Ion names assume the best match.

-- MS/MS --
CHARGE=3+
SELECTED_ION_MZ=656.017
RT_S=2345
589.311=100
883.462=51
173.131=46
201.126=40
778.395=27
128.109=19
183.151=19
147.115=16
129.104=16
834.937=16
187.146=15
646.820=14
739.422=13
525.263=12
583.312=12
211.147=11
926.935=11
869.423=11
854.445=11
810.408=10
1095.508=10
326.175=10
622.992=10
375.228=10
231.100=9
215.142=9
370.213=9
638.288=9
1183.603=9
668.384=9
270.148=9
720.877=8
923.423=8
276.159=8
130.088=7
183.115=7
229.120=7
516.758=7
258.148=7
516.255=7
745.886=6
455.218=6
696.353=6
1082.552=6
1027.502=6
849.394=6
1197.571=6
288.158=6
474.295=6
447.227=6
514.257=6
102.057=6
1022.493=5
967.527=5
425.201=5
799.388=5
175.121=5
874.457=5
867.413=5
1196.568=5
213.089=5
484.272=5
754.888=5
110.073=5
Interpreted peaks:
mz,ion
147.115,y1
276.159,y2
375.228,y3
474.295,y4
668.384,y6
739.422,y7
370.213,y7^2+
854.445,y8
967.527,y9
484.272,y9^2+
1082.552,y10
1183.603,y11
720.877,y13^2+
778.395,y14^2+
834.937,y15^2+
883.462,y16^2+
589.311,y16^3+
622.992,y17^3+
201.126,b2
129.104,y1-18
130.088,y1-17
258.148,y2-18
326.175,y6-17^2+
583.312,y11-18^2+
874.457,y16-18^2+
183.115,b2-18
173.131,a2
183.151,int PL-28
211.147,int PL
229.120,int LD
455.218,int PLDE
102.057,imm. E
110.073,imm. H
Rank 1: VTPLDEKTDLDAGHVVEK - confident
Calculated monoisotopic mass: 1965.0055 Da
Matched intensity: 68%
Backbone bonds with an ion: 15 of 17
Order not fixed by the main ion series: E6-K7, G13-H14

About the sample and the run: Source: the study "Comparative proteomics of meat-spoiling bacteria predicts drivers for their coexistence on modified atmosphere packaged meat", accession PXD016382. Sample conditions: material: bacterial cells; medium: meat simulation medium; time: exponential growth phase. Enzymatic digestion was performed using trypsin. Tandem mass spectra were obtained on Q Exactive HF-X by means of HCD fragmentation.